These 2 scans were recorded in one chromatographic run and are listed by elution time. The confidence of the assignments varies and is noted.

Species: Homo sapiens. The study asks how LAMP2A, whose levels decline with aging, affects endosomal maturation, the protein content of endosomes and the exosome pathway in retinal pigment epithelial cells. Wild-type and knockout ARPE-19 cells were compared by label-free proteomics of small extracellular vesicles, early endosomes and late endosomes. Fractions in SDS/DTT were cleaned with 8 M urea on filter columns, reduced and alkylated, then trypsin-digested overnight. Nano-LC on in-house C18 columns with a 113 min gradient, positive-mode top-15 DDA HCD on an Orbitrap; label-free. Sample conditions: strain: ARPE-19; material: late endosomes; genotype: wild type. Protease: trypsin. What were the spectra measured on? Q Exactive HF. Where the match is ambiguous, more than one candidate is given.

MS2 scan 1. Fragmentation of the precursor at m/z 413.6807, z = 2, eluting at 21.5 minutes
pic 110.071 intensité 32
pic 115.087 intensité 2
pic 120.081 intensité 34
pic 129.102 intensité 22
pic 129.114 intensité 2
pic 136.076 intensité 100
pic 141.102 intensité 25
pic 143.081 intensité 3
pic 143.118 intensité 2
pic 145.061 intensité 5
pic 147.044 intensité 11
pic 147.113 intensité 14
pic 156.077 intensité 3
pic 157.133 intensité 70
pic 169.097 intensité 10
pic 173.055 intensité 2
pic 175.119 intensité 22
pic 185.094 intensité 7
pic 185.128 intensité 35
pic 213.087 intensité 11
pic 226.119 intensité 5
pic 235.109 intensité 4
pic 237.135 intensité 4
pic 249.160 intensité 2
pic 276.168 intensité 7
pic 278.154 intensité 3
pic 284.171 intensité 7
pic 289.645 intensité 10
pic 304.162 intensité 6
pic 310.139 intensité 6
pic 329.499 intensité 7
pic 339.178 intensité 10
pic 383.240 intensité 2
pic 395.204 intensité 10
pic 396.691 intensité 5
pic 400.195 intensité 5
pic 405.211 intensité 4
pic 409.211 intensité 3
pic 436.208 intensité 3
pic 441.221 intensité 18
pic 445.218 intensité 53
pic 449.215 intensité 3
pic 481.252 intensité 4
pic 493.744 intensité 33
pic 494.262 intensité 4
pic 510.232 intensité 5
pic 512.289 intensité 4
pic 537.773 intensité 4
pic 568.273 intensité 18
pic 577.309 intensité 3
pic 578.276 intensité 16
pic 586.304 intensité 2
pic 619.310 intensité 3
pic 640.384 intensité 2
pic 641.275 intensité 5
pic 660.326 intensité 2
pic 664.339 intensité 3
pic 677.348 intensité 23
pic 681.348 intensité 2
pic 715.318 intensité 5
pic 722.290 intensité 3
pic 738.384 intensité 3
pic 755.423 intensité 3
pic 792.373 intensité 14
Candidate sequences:
* NAMDGYR - weak
Annotation: 175.119: y1; 395.204: y3; 510.232: y4; 641.275: y5; 129.114: imm. R; 136.076: imm. Y

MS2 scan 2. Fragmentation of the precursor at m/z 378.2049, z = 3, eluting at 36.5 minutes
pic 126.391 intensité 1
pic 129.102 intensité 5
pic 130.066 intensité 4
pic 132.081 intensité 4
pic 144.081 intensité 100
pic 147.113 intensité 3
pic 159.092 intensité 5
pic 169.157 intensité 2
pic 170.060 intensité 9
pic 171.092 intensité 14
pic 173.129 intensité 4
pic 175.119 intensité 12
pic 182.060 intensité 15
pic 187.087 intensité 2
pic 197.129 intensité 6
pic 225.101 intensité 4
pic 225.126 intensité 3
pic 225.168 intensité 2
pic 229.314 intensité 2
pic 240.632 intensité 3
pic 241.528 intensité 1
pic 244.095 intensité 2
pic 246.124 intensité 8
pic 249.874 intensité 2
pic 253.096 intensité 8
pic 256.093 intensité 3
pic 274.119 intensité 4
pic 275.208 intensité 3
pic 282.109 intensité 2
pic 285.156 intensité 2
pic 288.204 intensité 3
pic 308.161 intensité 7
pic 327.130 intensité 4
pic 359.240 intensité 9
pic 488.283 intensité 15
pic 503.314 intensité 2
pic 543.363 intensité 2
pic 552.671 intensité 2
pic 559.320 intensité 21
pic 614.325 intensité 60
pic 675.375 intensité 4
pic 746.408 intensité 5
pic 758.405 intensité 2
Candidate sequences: unassigned